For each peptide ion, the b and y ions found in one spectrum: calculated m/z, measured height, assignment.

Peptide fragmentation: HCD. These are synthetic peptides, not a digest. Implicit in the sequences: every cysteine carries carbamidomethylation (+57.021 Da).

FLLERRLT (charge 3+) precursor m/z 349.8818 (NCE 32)
(261.160 2)(b2) (273.180 17)(y4²⁺) (337.701 5)(y5²⁺) (389.251 2)(y3) (394.243 66)(y6²⁺) (450.785 100)(y7²⁺)

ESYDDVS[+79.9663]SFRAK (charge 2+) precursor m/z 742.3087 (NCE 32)
(147.113 32)(y1) (217.082 47)(b2) (218.150 34)(y2) (374.251 25)(y3) (495.172 14)(b4) (521.319 25)(y4) (608.352 100)(y5) (610.199 21)(b5)
(634.271 20)(y10²⁺) (677.787 16)(y11²⁺) (775.350 65)(y6) (1104.472 28)(y9)

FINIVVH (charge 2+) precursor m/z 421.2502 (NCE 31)
(156.077 100)(y1) (255.145 74)(y2) (261.160 13)(b2) (354.214 26)(y3) (375.203 8)(b3) (467.298 10)(y4) (581.341 35)(y5) (694.425 6)(y6)

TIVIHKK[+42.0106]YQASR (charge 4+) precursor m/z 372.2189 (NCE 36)
(175.119 41)(y1) (215.139 8)(b2) (231.127 2)(y4²⁺) (262.151 29)(y2) (333.188 57)(y3) (353.861 13)(y8³⁺) (391.556 2)(y9³⁺) (461.247 23)(y4)
(461.759 24)(y7²⁺) (530.288 68)(y8²⁺) (586.830 6)(y9²⁺) (624.310 54)(y5) (794.416 100)(y6) (922.510 84)(y7) (1059.569 9)(y8)

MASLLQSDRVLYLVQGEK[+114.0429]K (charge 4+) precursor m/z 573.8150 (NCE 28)
(147.113 5)(y1) (203.085 27)(b2) (288.161 4)(y4²⁺) (290.117 4)(b3) (352.190 22)(y5²⁺) (389.251 17)(y2) (401.725 13)(y6²⁺) (501.755 6)(b9²⁺)
(518.293 13)(y3) (551.290 33)(b10²⁺) (575.315 100)(y4) (607.832 48)(b11²⁺) (630.686 5)(y15³⁺) (644.344 4)(b6) (668.381 3)(y16³⁺) (689.363 62)(b12²⁺)
(697.392 10)(y17³⁺) (703.373 98)(y5) (721.071 8)(y18³⁺) (745.905 18)(b13²⁺) (802.442 31)(y6) (824.954 12)(y13²⁺) (888.984 13)(y14²⁺) (915.526 8)(y7)
(945.526 13)(y15²⁺) (1078.589 6)(y8) (1101.572 11)(b10) (1214.656 21)(b11) (1377.719 15)(b12)

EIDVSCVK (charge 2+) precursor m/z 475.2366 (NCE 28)
(147.113 6)(y1) (243.134 7)(b2) (246.181 6)(y2) (296.660 2)(y5²⁺) (354.173 2)(y6²⁺) (358.161 2)(b3) (406.212 10)(y3) (410.715 2)(y7²⁺)
(457.229 2)(b4) (493.244 100)(y4) (592.312 24)(y5) (707.339 79)(y6) (820.423 1)(y7)

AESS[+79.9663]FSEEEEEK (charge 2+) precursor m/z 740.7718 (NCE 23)
(147.113 10)(y1) (201.087 74)(b2) (276.155 14)(y2) (288.119 14)(b3) (405.198 15)(y3) (534.241 19)(y4) (640.732 39)(y10²⁺) (663.283 28)(y5)
(792.326 27)(y6) (879.358 100)(y7) (1026.426 23)(y8) (1193.425 16)(y9) (1280.457 50)(y10)

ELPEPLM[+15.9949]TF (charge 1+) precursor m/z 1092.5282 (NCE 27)
(166.086 1)(y1) (243.134 1)(b2) (340.187 1)(b3) (414.169 9)(y3) (469.229 2)(b4) (527.253 1)(y4) (624.306 100)(y5) (679.366 2)(b6)
(753.349 1)(y6) (826.401 5)(b7) (850.401 74)(y7) (963.486 2)(y8)

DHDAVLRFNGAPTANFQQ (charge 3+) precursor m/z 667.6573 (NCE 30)
(147.076 100)(y1) (253.093 40)(b2) (275.135 18)(y2) (368.120 16)(b3) (404.209 3)(b7²⁺) (422.203 5)(y3) (439.157 14)(b4) (534.765 3)(b9²⁺)
(538.226 16)(b5) (563.275 15)(b10²⁺) (598.794 68)(b11²⁺) (607.283 3)(y5) (647.320 9)(b12²⁺) (651.310 6)(b6) (675.831 5)(y12²⁺) (697.844 35)(b13²⁺)
(732.373 2)(y13²⁺) (733.363 31)(b14²⁺) (790.384 55)(b15²⁺) (805.384 3)(y7) (807.411 15)(b7) (863.918 15)(b16²⁺) (927.948 5)(b17²⁺) (954.479 3)(b8)
(1068.522 6)(b9) (1125.544 5)(b10) (1196.581 42)(b11) (1394.681 2)(b13) (1465.718 1)(b14)

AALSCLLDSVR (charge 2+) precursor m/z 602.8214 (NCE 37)
(143.081 22)(b2) (175.119 38)(y1) (256.166 11)(b3) (274.187 5)(y2) (343.198 7)(b4) (361.219 73)(y3) (431.726 3)(y7²⁺) (475.242 1)(y8²⁺)
(476.246 49)(y4) (503.228 2)(b5) (589.330 51)(y5) (702.414 44)(y6) (862.445 48)(y7) (931.455 7)(b9) (949.477 100)(y8) (1062.561 17)(y9)
(1133.598 1)(y10)

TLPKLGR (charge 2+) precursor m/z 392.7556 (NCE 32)
(175.119 7)(y1) (215.139 7)(b2) (232.140 4)(y2) (237.163 3)(y4²⁺) (285.690 60)(y5²⁺) (342.232 2)(y6²⁺) (345.224 28)(y3) (473.319 26)(y4)
(570.372 100)(y5)

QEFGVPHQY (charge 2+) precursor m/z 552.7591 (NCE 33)
(182.081 4)(y1) (258.108 12)(b2) (310.140 15)(y2) (398.193 3)(b7²⁺) (405.177 3)(b3) (424.208 1)(y7²⁺) (447.199 21)(y3) (462.222 3)(b8²⁺)
(544.251 100)(y4) (561.267 1)(b5) (643.320 5)(y5) (700.341 15)(y6) (795.378 1)(b7) (847.410 15)(y7) (976.452 2)(y8)